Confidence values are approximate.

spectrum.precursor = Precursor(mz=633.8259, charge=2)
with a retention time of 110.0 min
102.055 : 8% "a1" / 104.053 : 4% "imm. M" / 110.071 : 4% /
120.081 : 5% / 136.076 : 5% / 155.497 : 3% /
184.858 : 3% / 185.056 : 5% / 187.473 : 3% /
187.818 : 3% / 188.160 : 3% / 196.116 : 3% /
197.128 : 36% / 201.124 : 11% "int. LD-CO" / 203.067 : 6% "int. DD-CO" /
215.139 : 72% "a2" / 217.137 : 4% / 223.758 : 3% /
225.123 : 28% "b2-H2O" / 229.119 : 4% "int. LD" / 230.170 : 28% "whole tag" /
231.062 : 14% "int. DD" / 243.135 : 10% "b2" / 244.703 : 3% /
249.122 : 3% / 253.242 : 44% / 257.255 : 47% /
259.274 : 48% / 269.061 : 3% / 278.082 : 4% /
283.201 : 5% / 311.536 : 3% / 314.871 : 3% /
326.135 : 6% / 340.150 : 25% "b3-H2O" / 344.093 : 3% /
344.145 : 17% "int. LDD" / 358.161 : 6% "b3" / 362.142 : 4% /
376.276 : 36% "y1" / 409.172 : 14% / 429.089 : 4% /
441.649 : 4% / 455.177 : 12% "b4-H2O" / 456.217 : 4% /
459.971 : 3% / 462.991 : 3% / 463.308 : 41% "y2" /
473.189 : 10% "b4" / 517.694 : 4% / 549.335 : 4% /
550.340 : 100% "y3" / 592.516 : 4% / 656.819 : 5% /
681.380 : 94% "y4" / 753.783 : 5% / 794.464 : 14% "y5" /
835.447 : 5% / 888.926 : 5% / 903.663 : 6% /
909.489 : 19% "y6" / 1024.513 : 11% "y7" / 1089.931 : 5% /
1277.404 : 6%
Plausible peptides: {"ELDDLMSSK(+229.16)": "99%"}
Theoretical neutral mass: 1265.6376 Da; Mass error: -0.3 ppm; Bonds covered: 7 of 8; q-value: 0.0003; From protein: Myosin heavy chain (MGAL_10B062845, A0A8B6EPW8); Precursor neutral mass: 1265.637 Da

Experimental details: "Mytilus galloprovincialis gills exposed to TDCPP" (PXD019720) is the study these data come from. Taxon: Mytilus galloprovincialis. Proteolysis: trypsin. The mass spectrometer was LTQ Orbitrap Elite.